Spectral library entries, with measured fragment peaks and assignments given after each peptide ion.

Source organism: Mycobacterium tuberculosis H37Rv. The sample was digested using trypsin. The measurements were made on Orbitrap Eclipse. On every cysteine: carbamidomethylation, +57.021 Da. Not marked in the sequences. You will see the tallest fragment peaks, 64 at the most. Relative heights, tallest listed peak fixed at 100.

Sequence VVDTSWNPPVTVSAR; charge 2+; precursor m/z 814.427
<110.071, 3>
<120.081, 3>
<130.065, 3>
<133.064, 4>
<136.075, 4>
<141.102, 3>
<143.118, 2>
<148.424, 2>
<149.566, 2>
<159.091, 4> <W immonium>
<168.945, 2>
<169.097, 4>
<171.149, 8> <a2>
<175.119, 6> <y1>
<178.850, 2>
<181.657, 6>
<181.673, 2>
<183.147, 2>
<199.144, 7> <b2>
<217.081, 3> <internal DT>
<226.118, 3>
<240.134, 3>
<249.160, 4>
<265.766, 2>
<286.105, 4>
<294.184, 3> <internal PPV>
<301.129, 3> <internal WN>
<314.171, 6> <b3>
<333.188, 4> <y3>
<337.188, 5>
<385.173, 5>
<413.743, 9> <y8^2+>
<415.216, 3> <b4>
<476.807, 3>
<484.242, 4> <b5-H2O>
<502.251, 3> <b5>
<533.302, 7> <y5>
<610.105, 3>
<729.427, 12> <y7>
<730.440, 3>
<784.361, 3> <b7-H2O>
<809.450, 6> <y8-NH3>
<826.479, 100> <y8>
<923.494, 4> <y9-NH3>
<940.520, 36> <y9>
<951.493, 4>
<1079.507, 3>
<1126.599, 19> <y10>
<1165.543, 5>
<1213.630, 12> <y11>
<1214.650, 4>
<1429.710, 6> <y13>
Match confidence: 0.99

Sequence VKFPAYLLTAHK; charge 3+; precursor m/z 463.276
<110.071, 17> <H immonium>
<120.080, 42> <F immonium>
<129.102, 44> <y1-H2O>
<136.075, 30> <Y immonium>
<141.102, 10>
<147.113, 7> <y1>
<157.133, 76>
<169.097, 14>
<175.119, 22>
<181.663, 10>
<183.149, 10>
<185.128, 14>
<191.118, 12>
<199.180, 82>
<200.139, 13>
<209.103, 9>
<211.144, 8> <b2-NH3>
<227.175, 38>
<228.134, 11> <b4-NH3^2+>
<228.173, 8> <b2>
<234.144, 8>
<245.129, 8>
<255.145, 15>
<266.161, 12> <y2-H2O>
<272.172, 14> <b5^2+>
<282.182, 8>
<284.172, 20> <y2>
<286.152, 11>
<299.171, 15>
<305.182, 14>
<310.151, 11> <internal TAH>
<314.705, 20>
<324.229, 13>
<332.161, 12> <internal PAY>
<341.018, 10>
<342.018, 32>
<355.209, 11> <y3>
<357.178, 8>
<359.028, 13>
<360.029, 37>
<385.256, 27>
<395.262, 12>
<418.266, 19>
<423.239, 10> <internal LTAH>
<430.090, 33>
<456.257, 35> <y4>
<472.257, 10>
<507.293, 7> <y9^2+>
<514.299, 42>
<531.350, 7>
<543.329, 8> <b5>
<569.341, 35> <y5>
<607.327, 8>
<627.383, 36>
<628.401, 54>
<635.319, 16>
<682.426, 21> <y6>
<699.440, 58>
<706.388, 11> <b6>
<724.401, 23>
<741.427, 100>
<812.530, 9>
<845.492, 15> <y7>
<916.524, 9> <y8>
Match confidence: 0.99

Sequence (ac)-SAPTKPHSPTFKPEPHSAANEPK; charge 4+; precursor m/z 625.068
<112.076, 9>
<129.102, 47> <y1-H2O>
<136.076, 20>
<141.102, 9>
<145.076, 8>
<171.113, 8>
<181.661, 10>
<183.076, 16> <b2-H2O>
<199.108, 18>
<210.026, 9>
<220.145, 8>
<226.155, 14> <y2-H2O>
<227.102, 9>
<230.151, 10>
<235.119, 42>
<236.005, 8>
<244.166, 58> <y2>
<247.119, 20>
<248.151, 52>
<276.171, 9>
<280.178, 9>
<324.678, 13>
<327.203, 13> <internal PTK>
<336.119, 10>
<355.201, 9> <y3-H2O>
<381.203, 8> <b7^2+>
<387.226, 62>
<402.233, 100>
<426.237, 24>
<466.735, 13> <y9-H2O^2+>
<475.739, 46> <y9^2+>
<486.267, 10>
<550.952, 12>
<561.314, 18> <internal PTKPH>
<570.793, 11>
<571.049, 14>
<575.052, 12> <y21^4+>
<575.299, 11> <y21^4+ isotope>
<588.789, 22> <y11^2+>
<597.337, 49>
<607.292, 13>
<619.309, 8>
<629.332, 11> <y6>
<630.340, 12>
<648.352, 12> <internal PTKPHS>
<651.998, 8>
<652.838, 9> <y12^2+>
<657.664, 11> <y18^3+>
<674.359, 10>
<700.367, 10> <y19^3+>
<716.359, 32> <y7>
<734.372, 9>
<760.391, 9>
<766.398, 20> <y21^3+>
<790.412, 10>
<825.420, 19> <y15^2+>
<848.435, 8> <b8>
<853.422, 11> <y8>
<860.432, 9> <y16-NH3^2+>
<869.437, 12>
<933.416, 13>
<950.472, 25> <y9>
<985.989, 13> <y18^2+>
<1176.565, 30> <y11>
Match confidence: 0.99

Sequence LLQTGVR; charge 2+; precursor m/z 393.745
<110.071, 7>
<112.087, 5> <R-NH3 immonium>
<129.065, 13>
<129.102, 24>
<130.086, 14>
<136.075, 55>
<143.117, 16>
<147.113, 20>
<157.133, 26>
<158.092, 13> <y1-NH3>
<171.113, 22>
<175.118, 78> <y1>
<181.665, 4>
<185.165, 9>
<196.144, 27>
<197.128, 31>
<199.180, 58> <a2>
<207.112, 13>
<214.154, 10> <internal LQ-CO>
<222.656, 6>
<224.139, 10>
<225.122, 4>
<227.175, 6> <b2>
<229.132, 4>
<235.108, 6>
<242.150, 6> <internal LQ>
<246.156, 9>
<257.161, 6> <y2-NH3>
<270.184, 4>
<271.655, 12> <y5-H2O^2+>
<274.187, 12> <y2>
<292.168, 12>
<295.176, 18>
<299.138, 5>
<310.176, 28>
<311.175, 8>
<314.183, 6> <y3-NH3>
<331.209, 20> <y3>
<337.700, 6>
<341.183, 9>
<387.270, 13>
<403.205, 32>
<414.245, 6> <y4-H2O>
<415.230, 7> <y4-NH3>
<430.245, 8>
<432.257, 47> <y4>
<458.240, 8>
<458.311, 5>
<473.283, 14>
<499.267, 5>
<516.290, 37>
<525.280, 7>
<542.304, 25> <y5-H2O>
<543.291, 32> <y5-NH3>
<544.280, 17>
<556.320, 6>
<560.315, 100> <y5>
<584.316, 14>
<587.352, 10>
<601.343, 28>
<615.360, 19>
<657.370, 11>
<673.398, 31> <y6>
<686.392, 9>
Match confidence: 0.99